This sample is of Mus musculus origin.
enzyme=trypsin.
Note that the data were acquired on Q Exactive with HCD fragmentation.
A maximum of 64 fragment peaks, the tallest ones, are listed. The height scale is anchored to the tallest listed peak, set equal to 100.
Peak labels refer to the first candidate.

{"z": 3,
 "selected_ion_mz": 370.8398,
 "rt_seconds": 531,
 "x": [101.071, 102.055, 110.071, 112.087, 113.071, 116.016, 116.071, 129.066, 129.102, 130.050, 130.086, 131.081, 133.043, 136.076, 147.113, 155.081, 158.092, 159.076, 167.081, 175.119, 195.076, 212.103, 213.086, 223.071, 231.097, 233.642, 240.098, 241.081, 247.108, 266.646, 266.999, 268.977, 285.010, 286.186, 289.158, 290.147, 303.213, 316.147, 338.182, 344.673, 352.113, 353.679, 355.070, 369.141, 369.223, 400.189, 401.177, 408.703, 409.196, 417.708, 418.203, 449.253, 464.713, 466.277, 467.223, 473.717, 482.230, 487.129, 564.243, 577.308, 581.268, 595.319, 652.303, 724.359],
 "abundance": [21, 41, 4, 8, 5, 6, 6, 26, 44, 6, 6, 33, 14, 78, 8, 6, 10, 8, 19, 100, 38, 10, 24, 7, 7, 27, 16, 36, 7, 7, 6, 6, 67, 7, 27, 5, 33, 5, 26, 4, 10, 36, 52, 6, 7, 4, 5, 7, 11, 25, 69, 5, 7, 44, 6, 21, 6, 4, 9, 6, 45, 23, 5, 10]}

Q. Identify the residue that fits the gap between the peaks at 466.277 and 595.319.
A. The interval measures 129.042 and matches glutamate (E), residue mass 129.043.

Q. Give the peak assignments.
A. y1 = 175.119 | y2 = 303.213 | y3 = 466.277 | y3++ = 233.642 | y4 = 595.319 | y5 = 724.359 | y1-NH3 = 158.092 | y2-NH3 = 286.186 | y3-NH3 = 449.253 | y4-H2O = 577.308 | y4-H2O++ = 289.158 | y5-H2O++ = 353.679 | y6-H2O++ = 417.708 | y6-NH3++ = 418.203 | y7-H2O++ = 482.230 | b2-H2O = 241.081 | b3-H2O = 369.141 | a1 = 102.055 | a2 = 231.097 | Imm-Q = 101.071 | Imm-R-NH3 = 112.087 | Imm-Y = 136.076

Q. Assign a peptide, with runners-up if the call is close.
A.
1) EEQEEYKR, near certain, 99%

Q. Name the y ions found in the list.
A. y1, y2, y3, y4 and y5.

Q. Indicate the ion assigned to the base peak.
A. The signal at m/z 175.119 corresponds to y1, namely the last residue (R), charge 1+.

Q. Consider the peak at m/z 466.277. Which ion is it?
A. It is y3 at m/z 466.277: the last 3 residues (YKR), charge 1+.

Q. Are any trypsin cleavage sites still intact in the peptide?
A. No cut occurred after K7, so the count is 1.